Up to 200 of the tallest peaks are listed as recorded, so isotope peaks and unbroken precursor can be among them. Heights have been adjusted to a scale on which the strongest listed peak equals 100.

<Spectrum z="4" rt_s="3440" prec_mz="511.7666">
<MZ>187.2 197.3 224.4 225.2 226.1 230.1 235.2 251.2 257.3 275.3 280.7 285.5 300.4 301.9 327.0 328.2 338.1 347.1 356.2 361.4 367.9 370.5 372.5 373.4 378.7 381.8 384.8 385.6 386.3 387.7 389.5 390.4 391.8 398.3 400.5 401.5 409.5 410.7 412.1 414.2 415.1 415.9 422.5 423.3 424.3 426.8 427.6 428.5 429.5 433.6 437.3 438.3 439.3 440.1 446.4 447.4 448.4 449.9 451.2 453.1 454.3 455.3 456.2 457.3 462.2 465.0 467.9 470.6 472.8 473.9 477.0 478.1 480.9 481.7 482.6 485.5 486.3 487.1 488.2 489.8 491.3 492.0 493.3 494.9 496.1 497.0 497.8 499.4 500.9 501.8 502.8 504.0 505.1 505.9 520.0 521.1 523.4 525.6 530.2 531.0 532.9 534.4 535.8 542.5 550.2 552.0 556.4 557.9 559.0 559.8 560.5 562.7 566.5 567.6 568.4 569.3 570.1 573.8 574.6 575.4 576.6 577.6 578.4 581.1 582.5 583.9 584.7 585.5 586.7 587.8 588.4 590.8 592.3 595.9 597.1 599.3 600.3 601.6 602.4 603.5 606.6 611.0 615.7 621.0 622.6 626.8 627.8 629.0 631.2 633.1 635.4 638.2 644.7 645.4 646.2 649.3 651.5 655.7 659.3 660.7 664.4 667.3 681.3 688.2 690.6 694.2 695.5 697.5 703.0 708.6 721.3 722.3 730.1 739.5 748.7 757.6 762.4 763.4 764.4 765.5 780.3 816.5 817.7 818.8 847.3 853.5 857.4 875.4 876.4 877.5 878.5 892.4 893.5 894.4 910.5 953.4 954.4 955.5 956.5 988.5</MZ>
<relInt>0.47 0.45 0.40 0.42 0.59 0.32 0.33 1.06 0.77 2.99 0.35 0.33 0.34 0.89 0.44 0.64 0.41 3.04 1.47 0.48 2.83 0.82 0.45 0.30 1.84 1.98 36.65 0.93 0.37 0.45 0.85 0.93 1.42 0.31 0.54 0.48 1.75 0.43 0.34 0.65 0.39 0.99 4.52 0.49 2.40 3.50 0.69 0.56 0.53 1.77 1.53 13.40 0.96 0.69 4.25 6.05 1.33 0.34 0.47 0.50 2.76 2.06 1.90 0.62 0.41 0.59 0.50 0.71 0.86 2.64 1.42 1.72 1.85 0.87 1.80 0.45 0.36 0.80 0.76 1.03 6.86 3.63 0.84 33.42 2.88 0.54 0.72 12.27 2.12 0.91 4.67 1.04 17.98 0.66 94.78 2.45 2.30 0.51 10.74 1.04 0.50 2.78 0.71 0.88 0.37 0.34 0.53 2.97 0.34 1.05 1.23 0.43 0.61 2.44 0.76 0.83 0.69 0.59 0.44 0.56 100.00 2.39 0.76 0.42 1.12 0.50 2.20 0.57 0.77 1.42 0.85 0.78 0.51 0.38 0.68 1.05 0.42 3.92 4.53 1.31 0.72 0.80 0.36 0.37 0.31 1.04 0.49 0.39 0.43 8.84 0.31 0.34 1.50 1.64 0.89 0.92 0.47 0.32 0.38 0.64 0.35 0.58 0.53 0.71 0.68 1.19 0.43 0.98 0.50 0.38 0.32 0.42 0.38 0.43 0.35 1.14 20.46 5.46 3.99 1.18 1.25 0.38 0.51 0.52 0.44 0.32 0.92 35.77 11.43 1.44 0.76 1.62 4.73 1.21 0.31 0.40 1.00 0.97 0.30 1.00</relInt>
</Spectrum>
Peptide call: ELMKDYLIGELHPDDKK
Posterior probability: 99%
Mods: none | Monoisotopic mass: 2043.0347 Da | Error: +1.3 ppm | Explained intensity: 66% | Cleavages seen: 8 of 16 | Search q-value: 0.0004 | Stretches of unproven order: E1-Y6, L11-H12
Annotation: 275.3 (y2); 384.8 (y10^3); 426.8 (y7^2); 438.3 (b7-H2O^2); 447.4 (b7^2); 491.3 (y8^2); 494.9 (b8-H2O^2); 505.1 (y4); 505.9 (y4 iso1); 520.0 (y9^2); 576.6 (y10^2); 602.4 (y5); 603.5 (y5 iso1); 633.1 (y11^2); 762.4 (b6-H2O); 875.4 (b7-H2O); 876.4 (b7-H2O iso1); 893.5 (b7); 894.4 (b7 iso1)

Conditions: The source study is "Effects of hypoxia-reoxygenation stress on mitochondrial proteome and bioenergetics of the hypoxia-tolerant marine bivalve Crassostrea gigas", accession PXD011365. Species of origin: Magallana gigas. The sample: material: gill mitochondria. Cleaved with trypsin. Method used for fragmentation: CID. Low-resolution MS/MS; allow 0.5 m/z on fragment masses.